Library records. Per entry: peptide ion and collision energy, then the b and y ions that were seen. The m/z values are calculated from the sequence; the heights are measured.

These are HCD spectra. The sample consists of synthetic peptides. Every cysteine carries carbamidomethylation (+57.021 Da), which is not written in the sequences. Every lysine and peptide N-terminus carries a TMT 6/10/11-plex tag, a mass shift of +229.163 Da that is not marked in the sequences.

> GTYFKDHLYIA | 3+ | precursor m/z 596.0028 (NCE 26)
203.139 23 [y2], 366.202 13 [y3], 528.318 13 [b5^2+]
585.832 87 [b6^2+], 654.361 100 [b7^2+], 710.903 47 [b8^2+]
792.435 20 [b9^2+]

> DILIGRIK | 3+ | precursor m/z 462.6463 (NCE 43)
323.234 3 [y3^2+], 345.197 75 [b1], 351.745 6 [y4^2+]
376.276 60 [y1], 408.287 5 [y5^2+], 449.290 16 [b6^2+]
458.281 100 [b2], 464.829 8 [y6^2+], 489.360 35 [y2]
521.371 35 [y7^2+], 571.365 66 [b3], 684.449 15 [b4]
702.482 3 [y4], 741.471 6 [b5], 815.566 3 [y5]
928.651 2 [y6]

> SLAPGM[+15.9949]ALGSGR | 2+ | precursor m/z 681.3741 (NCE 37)
175.119 17 [y1], 232.140 8 [y2], 317.202 46 [b1]
319.172 2 [y3], 376.194 8 [y4], 430.286 60 [b2]
431.216 2 [y9^2+], 489.278 7 [y5], 501.323 100 [b3]
560.315 15 [y6], 598.376 1 [b4], 655.398 15 [b5]
764.372 1 [y8], 802.433 4 [b6], 861.425 12 [y9]
873.470 8 [b7], 932.462 5 [y10], 986.554 2 [b8]
1045.546 2 [y11]

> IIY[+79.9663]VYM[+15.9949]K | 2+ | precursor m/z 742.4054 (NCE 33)
343.254 100 [b1], 376.276 54 [y1], 456.338 45 [b2]
523.311 9 [y2], 686.374 17 [y3], 699.368 27 [b3]
785.443 9 [y4], 798.436 24 [b4], 961.500 16 [b5]
1028.473 11 [y5], 1108.535 7 [b6], 1141.557 22 [y6]